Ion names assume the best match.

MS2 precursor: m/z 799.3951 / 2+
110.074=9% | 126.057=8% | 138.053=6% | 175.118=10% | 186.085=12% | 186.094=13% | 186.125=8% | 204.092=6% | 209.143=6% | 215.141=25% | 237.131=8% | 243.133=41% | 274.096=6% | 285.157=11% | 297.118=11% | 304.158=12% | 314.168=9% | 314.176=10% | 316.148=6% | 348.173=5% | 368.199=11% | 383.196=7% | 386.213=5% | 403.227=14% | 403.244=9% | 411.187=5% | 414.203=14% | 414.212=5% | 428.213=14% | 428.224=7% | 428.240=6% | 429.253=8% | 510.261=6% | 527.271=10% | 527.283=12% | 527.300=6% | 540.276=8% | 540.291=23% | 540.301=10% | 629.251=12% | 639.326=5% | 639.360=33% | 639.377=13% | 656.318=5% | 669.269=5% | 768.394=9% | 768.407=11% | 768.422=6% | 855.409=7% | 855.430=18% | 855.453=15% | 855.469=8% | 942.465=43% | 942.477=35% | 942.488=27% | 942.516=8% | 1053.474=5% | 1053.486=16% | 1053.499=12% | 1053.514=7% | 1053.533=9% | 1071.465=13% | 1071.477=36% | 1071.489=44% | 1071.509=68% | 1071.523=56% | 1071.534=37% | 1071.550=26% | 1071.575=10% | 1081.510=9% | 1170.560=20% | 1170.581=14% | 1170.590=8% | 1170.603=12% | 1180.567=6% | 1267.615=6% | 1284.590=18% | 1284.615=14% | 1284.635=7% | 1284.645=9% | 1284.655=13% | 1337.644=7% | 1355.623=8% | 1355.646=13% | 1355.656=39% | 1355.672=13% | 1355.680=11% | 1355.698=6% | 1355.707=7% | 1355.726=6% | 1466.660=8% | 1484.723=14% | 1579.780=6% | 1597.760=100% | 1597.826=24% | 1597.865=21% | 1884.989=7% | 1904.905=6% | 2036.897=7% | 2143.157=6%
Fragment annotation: 110.074 [imm H], 175.118 [y1], 215.141 [a2], 243.133 [b2], 285.157 [int. ANV], 304.158 [y2], 314.168 [b3], 316.148 [int. VES], 403.227 [y3], 411.187 [b4-NH3], 428.213 [b4], 428.224 [y7 2+], 510.261 [b5-NH3], 527.283 [b5], 540.291 [y4], 639.360 [y5], 656.318 [b6], 768.394 [y6], 855.430 [y7], 942.465 [y8], 1053.499 [y9-H2O], 1071.509 [y9], 1170.581 [y10], 1267.615 [y11-NH3], 1284.615 [y11], 1337.644 [y12-H2O], 1355.656 [y12], 1466.660 [y13-H2O], 1484.723 [y13]
Top hit: IEANVESSEVHVER (0.99)
Modifications: none | Formula: C66H108N20O26 | Theoretical neutral mass: 1596.7744 Da | Precursor error: +0.8 ppm | Explained intensity: 34% | Backbone bonds with an ion: 13 of 13 | Source protein: Syntaxin-12 (STX12, Q86Y82) | Location: 219-232 | Taxon: Homo sapiens | Observed mass: 1596.776 Da

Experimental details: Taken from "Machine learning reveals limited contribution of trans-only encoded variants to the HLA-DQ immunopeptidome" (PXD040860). Origin (species): Homo sapiens. The sample: run type: fraction series; strain: IHW09100; material: HLA-homozygous B lymphoblastoid cells; medium: RPMI with 15% fetal bovine serum and sodium pyruvate; extract: HLA-DQ-bound peptides (SPVL3 antibody affinity eluate); fraction: RP-HPLC fraction 17. Digestion protocol: none (no protease). The instrument used was TripleTOF 5600.